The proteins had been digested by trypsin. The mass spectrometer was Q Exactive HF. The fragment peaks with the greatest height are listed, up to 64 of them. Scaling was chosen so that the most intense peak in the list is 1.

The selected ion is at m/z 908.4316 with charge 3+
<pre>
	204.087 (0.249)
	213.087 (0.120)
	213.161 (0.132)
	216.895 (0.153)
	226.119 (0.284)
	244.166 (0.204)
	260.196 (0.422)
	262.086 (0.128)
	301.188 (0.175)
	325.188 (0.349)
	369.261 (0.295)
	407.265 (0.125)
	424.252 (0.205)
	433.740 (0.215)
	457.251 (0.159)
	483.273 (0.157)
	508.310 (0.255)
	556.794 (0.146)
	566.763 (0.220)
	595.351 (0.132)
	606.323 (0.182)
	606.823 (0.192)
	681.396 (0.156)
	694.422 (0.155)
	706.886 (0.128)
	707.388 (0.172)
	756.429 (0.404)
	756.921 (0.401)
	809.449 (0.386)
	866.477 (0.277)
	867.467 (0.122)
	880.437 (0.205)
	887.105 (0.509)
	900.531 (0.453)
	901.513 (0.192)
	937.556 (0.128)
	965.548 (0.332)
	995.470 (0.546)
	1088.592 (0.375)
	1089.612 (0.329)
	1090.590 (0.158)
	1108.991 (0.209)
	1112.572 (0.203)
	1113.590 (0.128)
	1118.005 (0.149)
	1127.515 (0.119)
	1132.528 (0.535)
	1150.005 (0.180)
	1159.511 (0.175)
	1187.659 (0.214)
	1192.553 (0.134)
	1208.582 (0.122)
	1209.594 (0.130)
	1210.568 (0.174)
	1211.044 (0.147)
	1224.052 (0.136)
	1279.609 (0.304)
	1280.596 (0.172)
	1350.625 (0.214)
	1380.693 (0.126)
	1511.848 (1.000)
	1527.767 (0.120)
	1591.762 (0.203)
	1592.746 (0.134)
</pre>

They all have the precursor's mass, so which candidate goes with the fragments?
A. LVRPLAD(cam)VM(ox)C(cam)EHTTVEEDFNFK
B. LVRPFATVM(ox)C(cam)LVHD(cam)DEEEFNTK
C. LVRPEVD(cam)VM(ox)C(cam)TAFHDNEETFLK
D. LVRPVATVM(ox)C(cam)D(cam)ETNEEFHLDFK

Option C: LVRPEVD(cam)VM(ox)C(cam)TAFHDNEETFLK.

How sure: probable, 85%
What each peak is: 213.161 = b2, 260.196 = y2, 369.261 = b3, 407.265 = y3, 433.740 = b7²⁺, 483.273 = b8²⁺, 508.310 = y4, 556.794 = b9²⁺, 566.763 = y9²⁺, 595.351 = b5, 694.422 = b6, 866.477 = b7, 880.437 = y7, 965.548 = b8, 995.470 = y8, 1112.572 = b9, 1132.528 = y9, 1150.005 = b19-H2O²⁺, 1224.052 = b20-NH3²⁺, 1279.609 = y10, 1280.596 = b21-NH3²⁺, 1350.625 = y11, 1380.693 = b12-CH4SO, 1527.767 = b13-CH4SO, 1591.762 = b13